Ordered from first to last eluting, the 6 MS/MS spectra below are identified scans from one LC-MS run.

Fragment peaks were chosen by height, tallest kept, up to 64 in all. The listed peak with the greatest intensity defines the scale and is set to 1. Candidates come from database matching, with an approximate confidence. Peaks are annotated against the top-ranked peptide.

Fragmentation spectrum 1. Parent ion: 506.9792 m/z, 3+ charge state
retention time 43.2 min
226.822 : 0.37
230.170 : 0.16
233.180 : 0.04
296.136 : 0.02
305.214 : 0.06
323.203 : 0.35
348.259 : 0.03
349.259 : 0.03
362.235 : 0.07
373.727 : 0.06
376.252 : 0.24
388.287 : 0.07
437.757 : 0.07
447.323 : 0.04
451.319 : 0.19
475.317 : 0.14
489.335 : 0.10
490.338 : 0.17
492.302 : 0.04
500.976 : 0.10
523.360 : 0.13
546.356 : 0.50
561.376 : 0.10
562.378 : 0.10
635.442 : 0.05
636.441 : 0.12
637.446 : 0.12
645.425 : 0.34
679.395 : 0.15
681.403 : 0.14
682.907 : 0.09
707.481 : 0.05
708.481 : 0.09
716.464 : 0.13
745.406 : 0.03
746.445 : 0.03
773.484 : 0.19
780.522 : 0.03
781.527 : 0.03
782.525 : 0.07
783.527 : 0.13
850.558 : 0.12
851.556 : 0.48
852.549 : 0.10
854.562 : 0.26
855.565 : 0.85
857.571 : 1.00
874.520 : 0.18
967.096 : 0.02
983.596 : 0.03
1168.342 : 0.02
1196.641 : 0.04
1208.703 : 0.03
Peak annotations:
451.319 → y1
323.203 → y3++
746.445 → y4
373.727 → y4++
437.757 → y6++
362.235 → b1
475.317 → b2
546.356 → b3
645.425 → b4
716.464 → b5
773.484 → b6
447.323 → a2
500.976 → prec-H2O+++
296.136 → int. GTH
305.214 → tag ion
Candidate: [TMTpro]-GIAVAGTHGK[TMTpro] (confidence 0.99)
Backbone bonds with an ion: 8 of 9
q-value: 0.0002
Species: Bdellovibrio bacteriovorus

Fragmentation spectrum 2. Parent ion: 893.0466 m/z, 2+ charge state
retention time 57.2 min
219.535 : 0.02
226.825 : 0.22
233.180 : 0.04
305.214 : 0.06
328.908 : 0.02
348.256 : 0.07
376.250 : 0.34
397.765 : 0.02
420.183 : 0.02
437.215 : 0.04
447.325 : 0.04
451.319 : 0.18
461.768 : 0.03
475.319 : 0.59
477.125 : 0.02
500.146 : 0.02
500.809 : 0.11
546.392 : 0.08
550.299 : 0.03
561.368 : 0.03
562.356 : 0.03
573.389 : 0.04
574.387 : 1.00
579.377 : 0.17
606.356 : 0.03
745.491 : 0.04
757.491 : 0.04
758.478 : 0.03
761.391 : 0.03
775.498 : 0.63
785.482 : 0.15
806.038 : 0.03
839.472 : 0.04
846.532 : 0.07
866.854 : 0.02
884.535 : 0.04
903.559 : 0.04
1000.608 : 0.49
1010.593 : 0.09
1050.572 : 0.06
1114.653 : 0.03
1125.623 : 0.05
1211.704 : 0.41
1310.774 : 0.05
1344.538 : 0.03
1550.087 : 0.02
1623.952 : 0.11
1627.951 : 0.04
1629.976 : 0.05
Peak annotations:
451.319 → y1
579.377 → y2
775.498 → y4
846.532 → y5
903.559 → y6
1000.608 → y7
500.809 → y7++
1114.653 → y8
1211.704 → y9
606.356 → y9++
1310.774 → y10
376.250 → b1
475.319 → b2
574.387 → b3
785.482 → b5
1010.593 → b8
561.368 → y2-H2O
562.356 → y2-NH3
757.491 → y4-H2O
758.478 → y4-NH3
348.256 → a1
447.325 → a2
546.392 → a3
884.535 → prec-NH3++
437.215 → int. PNPGA
550.299 → int. PGAPVQ
305.214 → tag ion
Candidate: [TMTpro]-AVVPNPGAPVQK[TMTpro] (confidence 0.99)
Backbone bonds with an ion: 10 of 11
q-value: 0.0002
Species: Bdellovibrio bacteriovorus

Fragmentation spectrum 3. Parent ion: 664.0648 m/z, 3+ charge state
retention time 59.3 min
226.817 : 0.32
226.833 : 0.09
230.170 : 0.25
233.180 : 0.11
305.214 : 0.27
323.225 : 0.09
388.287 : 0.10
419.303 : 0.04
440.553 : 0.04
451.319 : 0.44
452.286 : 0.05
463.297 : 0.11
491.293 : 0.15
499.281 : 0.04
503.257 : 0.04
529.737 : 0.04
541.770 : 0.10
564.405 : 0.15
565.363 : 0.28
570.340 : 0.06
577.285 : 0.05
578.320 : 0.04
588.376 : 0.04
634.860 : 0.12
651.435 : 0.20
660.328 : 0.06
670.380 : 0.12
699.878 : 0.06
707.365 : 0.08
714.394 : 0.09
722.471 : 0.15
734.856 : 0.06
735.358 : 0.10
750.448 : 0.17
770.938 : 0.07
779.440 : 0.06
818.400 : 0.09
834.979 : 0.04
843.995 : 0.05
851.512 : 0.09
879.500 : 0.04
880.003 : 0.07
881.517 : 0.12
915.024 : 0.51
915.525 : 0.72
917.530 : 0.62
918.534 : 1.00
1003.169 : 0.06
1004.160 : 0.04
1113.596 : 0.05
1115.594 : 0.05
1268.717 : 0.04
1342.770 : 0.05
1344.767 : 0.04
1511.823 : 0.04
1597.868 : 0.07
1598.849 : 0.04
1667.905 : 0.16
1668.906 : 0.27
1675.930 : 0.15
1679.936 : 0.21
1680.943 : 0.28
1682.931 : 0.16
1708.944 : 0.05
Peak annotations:
451.319 → y1
564.405 → y2
651.435 → y3
722.471 → y4
851.512 → y5
750.448 → y8++
491.293 → b1
578.320 → b2
707.365 → b3
570.340 → b4++
1268.717 → b5
634.860 → b5++
670.380 → b6++
463.297 → a1
305.214 → tag ion
Candidate: [TMTpro]-WSEK[TMTpro]EASLK[TMTpro] (confidence 0.99)
Backbone bonds with an ion: 8 of 8
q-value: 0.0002
Species: Bdellovibrio bacteriovorus

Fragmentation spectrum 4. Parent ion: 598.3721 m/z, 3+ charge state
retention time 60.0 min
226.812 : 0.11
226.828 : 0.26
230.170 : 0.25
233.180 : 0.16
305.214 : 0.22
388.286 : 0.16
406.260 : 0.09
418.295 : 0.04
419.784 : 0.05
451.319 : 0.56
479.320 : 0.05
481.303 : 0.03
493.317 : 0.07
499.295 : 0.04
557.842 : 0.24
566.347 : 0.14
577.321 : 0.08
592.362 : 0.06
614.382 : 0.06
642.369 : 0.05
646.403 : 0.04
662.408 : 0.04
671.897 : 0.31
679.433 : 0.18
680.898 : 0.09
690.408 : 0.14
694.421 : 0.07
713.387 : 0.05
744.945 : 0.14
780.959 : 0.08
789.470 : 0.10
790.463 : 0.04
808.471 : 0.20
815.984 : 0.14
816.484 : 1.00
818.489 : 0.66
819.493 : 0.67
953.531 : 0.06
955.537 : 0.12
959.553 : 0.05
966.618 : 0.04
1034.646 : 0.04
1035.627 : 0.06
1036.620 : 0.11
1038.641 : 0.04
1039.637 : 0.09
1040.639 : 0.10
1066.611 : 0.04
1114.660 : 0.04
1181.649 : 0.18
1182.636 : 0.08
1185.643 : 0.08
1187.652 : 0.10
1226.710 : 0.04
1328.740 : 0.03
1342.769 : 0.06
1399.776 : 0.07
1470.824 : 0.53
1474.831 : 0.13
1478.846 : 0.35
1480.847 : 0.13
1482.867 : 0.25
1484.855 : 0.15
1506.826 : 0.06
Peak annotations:
451.319 → y1
566.347 → y2
679.433 → y3
808.471 → y4
955.537 → y5
694.421 → y6++
406.260 → b1
419.784 → b2++
493.317 → b3++
1114.660 → b4
557.842 → b4++
614.382 → b5++
1342.769 → b6
671.897 → b6++
662.408 → y3-NH3
790.463 → y4-H2O
592.362 → prec-H2O+++
305.214 → tag ion
Candidate: [TMTpro]-TK[TMTpro]FELDK[TMTpro] (confidence 0.99)
Backbone bonds with an ion: 6 of 6
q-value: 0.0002
Species: Bdellovibrio bacteriovorus

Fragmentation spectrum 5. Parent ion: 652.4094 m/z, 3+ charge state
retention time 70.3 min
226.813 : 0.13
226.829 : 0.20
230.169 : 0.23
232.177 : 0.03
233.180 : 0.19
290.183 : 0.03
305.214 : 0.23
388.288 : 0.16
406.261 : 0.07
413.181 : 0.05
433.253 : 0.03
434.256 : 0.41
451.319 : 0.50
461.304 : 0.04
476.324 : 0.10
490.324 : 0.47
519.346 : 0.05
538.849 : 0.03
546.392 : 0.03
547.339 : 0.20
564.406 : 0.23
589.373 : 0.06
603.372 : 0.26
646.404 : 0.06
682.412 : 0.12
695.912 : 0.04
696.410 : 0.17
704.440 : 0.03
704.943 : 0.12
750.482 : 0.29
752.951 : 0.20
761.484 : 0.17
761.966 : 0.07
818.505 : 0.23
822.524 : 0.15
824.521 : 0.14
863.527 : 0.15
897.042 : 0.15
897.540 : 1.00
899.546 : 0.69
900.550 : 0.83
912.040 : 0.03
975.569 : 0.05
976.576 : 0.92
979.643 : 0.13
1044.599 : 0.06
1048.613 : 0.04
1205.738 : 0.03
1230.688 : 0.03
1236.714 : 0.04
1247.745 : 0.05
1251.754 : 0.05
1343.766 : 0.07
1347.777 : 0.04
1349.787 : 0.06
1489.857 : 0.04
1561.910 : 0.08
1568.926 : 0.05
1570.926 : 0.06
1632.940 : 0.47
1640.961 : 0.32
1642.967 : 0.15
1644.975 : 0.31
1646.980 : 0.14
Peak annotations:
451.319 → y1
564.406 → y2
750.482 → y3
976.576 → y5
704.943 → y6++
761.484 → y7++
434.256 → b1
547.339 → b2
979.643 → b3
490.324 → b3++
538.849 → b4++
1205.738 → b5
603.372 → b5++
696.410 → b6++
752.951 → b7++
546.392 → y2-H2O
406.261 → a1
519.346 → a2
646.404 → prec-H2O+++
413.181 → int. PEW
305.214 → tag ion
Candidate: [TMTpro]-EIK[TMTpro]PEWLK[TMTpro] (confidence 0.99)
Backbone bonds with an ion: 7 of 7
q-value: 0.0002
Species: Bdellovibrio bacteriovorus

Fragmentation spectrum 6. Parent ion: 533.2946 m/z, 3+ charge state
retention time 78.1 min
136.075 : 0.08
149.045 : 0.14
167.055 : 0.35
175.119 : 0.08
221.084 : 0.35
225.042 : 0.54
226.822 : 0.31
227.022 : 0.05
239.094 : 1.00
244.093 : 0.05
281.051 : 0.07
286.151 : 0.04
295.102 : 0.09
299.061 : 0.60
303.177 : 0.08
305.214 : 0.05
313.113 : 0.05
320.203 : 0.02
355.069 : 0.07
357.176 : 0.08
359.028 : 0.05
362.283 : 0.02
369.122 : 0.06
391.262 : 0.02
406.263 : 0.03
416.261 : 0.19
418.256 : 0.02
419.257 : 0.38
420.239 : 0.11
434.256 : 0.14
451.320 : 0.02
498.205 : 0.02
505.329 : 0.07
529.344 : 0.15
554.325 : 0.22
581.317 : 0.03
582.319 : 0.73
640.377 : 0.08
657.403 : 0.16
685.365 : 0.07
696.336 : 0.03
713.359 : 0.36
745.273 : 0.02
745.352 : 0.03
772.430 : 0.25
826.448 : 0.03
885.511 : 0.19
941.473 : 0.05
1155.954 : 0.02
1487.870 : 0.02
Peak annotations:
175.119 → y1
303.177 → y2
416.261 → y3
529.344 → y4
657.403 → y5
772.430 → y6
885.511 → y7
419.257 → b1
582.319 → b2
713.359 → b3
826.448 → b4
941.473 → b5
286.151 → y2-NH3
640.377 → y5-NH3
434.256 → y7-H2O++
696.336 → b3-NH3
391.262 → a1
554.325 → a2
685.365 → a3
244.093 → int. DQ
357.176 → int. LDQ
136.075 → immonium Y
305.214 → tag ion
Candidate: [TMTpro]-NYMLDQLIQR (confidence 0.99)
Backbone bonds with an ion: 9 of 9
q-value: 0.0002
Species: Bdellovibrio bacteriovorus

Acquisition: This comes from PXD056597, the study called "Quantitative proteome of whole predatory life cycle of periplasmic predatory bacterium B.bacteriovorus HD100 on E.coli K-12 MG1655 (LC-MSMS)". Sampled organism(s): Bdellovibrio bacteriovorus HD100. Conditions of this sample: strain: HD100 and K-12 MG1655; material: cell pellet; genotype: wild type; medium: Ca/HEPES buffer. Protein cleavage by trypsin. The spectra were recorded on Orbitrap Fusion Lumos.